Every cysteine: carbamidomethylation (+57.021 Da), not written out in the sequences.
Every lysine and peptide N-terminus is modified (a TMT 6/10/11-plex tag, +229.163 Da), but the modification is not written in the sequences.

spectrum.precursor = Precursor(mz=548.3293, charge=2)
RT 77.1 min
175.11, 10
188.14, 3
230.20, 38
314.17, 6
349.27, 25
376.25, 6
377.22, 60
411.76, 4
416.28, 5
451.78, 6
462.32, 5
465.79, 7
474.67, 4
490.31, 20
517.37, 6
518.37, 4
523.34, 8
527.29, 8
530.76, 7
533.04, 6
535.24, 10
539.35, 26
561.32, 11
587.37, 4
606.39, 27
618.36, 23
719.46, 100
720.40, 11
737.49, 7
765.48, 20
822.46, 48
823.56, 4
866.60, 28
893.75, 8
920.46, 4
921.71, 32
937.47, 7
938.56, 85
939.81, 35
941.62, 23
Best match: FIAGFGVR
Posterior probability: 0.99
Modifications: only the fixed ones; Chemical formula: C50[13C]4H83N12[15N]O11; Precursor error: +0.1 ppm; Share of listed intensity explained: 60%; Bond coverage: 7 of 7; Observed mass: 1094.644 Da; Order taken from the database: none
Marked peaks:
175.11, 10 (y1)
188.14, 3 (unassigned)
230.20, 38 (unassigned)
314.17, 6 (y3-NH3)
349.27, 25 (a1)
376.25, 6 (unassigned)
377.22, 60 (b1)
411.76, 4 (unassigned)
416.28, 5 (unassigned)
451.78, 6 (unassigned)
462.32, 5 (a2)
465.79, 7 (unassigned)
474.67, 4 (unassigned)
490.31, 20 (b2)
517.37, 6 (y5-H2O)
518.37, 4 (unassigned)
523.34, 8 (unassigned)
527.29, 8 (unassigned)
530.76, 7 (unassigned)
533.04, 6 (unassigned)
535.24, 10 (y5)
539.35, 26 (precursor-H2O^2+)
561.32, 11 (b3)
587.37, 4 (unassigned)
606.39, 27 (y6)
618.36, 23 (b4)
719.46, 100 (y7)
720.40, 11 (y7 M+1)
737.49, 7 (a5)
765.48, 20 (b5)
822.46, 48 (b6)
823.56, 4 (b6 M+1)
866.60, 28 (unassigned)
893.75, 8 (unassigned)
920.46, 4 (unassigned)
921.71, 32 (b7)
937.47, 7 (unassigned)
938.56, 85 (unassigned)
939.81, 35 (unassigned)
941.62, 23 (unassigned)

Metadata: Organism of origin: Homo sapiens. Sample details: material: bronchoalveolar lavage fluid supernatant; mixed groups: active TB pretreatment and end of treatment in one TMT set; extract: albumin and IgG depleted, C18 StageTip fractionated peptides; fraction: fraction 8. The digestion used trypsin. Peptides were fragmented with CID and the spectra were recorded on Orbitrap Fusion Lumos. Low-resolution MS/MS; allow 0.5 m/z on fragment masses.